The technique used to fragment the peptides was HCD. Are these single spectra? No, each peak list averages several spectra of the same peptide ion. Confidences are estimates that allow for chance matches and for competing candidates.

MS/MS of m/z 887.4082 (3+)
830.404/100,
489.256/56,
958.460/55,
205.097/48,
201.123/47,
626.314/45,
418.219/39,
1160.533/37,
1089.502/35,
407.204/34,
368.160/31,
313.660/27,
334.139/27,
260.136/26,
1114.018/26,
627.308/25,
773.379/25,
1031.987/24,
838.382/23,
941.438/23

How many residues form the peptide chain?
Its length is 22 residues.

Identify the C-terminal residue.
Arginine [R].

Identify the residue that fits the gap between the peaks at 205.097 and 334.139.
The separation is 129.042, consistent with glutamate (E) at residue mass 129.043.

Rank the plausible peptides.
FGETYINRENFEAMQGFHAGWR
Conf.: 99%

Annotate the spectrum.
[(205.097, "b2"), (313.660, "y5(2+)"), (334.139, "b3"), (418.219, "y3"), (489.256, "y4"), (626.314, "y5"), (627.308, "y5 iso1"), (773.379, "y6"), (830.404, "y7"), (838.382, "y21(3+)"), (941.438, "y8-17"), (958.460, "y8"), (1031.987, "y17(2+)"), (1089.502, "y9"), (1160.533, "y10")]